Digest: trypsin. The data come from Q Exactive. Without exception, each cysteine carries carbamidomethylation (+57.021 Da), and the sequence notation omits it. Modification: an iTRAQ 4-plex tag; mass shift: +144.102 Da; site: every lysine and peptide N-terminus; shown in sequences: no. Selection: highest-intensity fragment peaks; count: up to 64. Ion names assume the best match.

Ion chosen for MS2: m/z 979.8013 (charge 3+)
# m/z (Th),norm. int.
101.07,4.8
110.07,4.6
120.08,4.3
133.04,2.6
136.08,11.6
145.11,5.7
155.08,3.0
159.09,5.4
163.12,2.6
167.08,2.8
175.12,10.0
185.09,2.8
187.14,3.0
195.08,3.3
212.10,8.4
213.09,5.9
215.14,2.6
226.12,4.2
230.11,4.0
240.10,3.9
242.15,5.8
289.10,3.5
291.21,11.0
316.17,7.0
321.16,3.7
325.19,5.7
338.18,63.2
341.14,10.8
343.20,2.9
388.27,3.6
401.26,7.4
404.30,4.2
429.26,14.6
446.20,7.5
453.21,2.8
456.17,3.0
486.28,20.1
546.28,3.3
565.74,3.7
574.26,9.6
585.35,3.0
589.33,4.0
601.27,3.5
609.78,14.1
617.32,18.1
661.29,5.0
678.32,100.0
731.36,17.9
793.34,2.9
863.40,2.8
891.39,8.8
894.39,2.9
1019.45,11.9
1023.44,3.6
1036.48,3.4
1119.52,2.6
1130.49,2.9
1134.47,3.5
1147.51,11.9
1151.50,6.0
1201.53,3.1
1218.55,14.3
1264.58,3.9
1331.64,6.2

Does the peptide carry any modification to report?
No, none.

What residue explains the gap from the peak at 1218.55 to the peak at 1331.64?
Observed 113.09, residue mass 113.08, matched to leucine or isoleucine (L/I).

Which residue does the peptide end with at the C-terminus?
Arginine (R)

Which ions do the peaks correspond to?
{"y1": 175.12, "y2": 338.18, "y3": 453.21, "y6": 678.32, "y7": 793.34, "y8": 894.39, "y9": 1023.44, "y10": 1151.50, "y11": 1264.58, "b2": 316.17, "b3": 429.26, "b4": 486.28, "b5": 617.32, "b6": 731.36, "b7": 891.39, "b8": 1019.45, "b9": 1147.51, "b10": 1218.55, "b11": 1331.64, "y2-NH3": 321.16, "y6-NH3": 661.29, "y10-NH3": 1134.47, "b9-NH3": 1130.49, "b10-NH3": 1201.53, "a3": 401.26, "a5": 589.33, "a7": 863.40, "a9": 1119.52, "PG internal": 155.08, "DP-CO internal": 185.09, "TL-CO internal": 187.14, "QT-H2O internal": 212.10, "DP internal": 213.09, "TL internal": 215.14, "PGA internal": 226.12, "QT internal": 230.11, "LQ internal": 242.15, "CQ internal": 289.10, "LQT-H2O internal": 325.19, "DPGA internal": 341.14, "LQT internal": 343.20, "Q immonium": 101.07, "C(cam) immonium": 133.04, "Y immonium": 136.08, "cleaved tag": 145.11}

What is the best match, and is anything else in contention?
GNLGMNCQQALQTLIQETDPGADYR, probability 99%

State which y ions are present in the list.
y1, y2, y3, y6, y7, y8, y9, y10 and y11.

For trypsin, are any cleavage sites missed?
Count: 0.

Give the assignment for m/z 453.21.
Ion: y3. m/z: 453.21. Corresponds to the last 3 residues (DYR), charge 1+.

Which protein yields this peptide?
Golgi apparatus protein 1 (Glg1, Q61543), residues 470 to 494.